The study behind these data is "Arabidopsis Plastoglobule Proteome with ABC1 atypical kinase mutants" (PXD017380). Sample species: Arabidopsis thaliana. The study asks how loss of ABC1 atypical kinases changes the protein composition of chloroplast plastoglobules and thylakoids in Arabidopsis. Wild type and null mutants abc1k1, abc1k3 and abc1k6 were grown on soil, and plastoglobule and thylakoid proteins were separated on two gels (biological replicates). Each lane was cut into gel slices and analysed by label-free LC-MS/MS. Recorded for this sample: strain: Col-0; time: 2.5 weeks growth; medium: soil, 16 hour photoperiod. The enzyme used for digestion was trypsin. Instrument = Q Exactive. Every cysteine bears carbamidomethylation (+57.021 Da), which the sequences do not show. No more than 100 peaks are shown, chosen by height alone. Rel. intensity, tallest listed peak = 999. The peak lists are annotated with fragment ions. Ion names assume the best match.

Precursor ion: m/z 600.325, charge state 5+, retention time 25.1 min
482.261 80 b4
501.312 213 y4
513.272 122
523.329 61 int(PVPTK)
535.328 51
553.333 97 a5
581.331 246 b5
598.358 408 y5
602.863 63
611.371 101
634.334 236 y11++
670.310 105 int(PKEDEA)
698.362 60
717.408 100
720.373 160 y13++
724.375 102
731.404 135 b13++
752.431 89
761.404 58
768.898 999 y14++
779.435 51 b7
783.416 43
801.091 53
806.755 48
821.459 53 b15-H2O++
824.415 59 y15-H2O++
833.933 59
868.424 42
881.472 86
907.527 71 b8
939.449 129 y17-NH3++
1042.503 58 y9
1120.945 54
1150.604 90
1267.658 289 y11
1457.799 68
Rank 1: [Formyl]-EVKPVPTKPVTQEPTAPKEDEAPPKEK 30%
Measured neutral mass: 2996.589 Da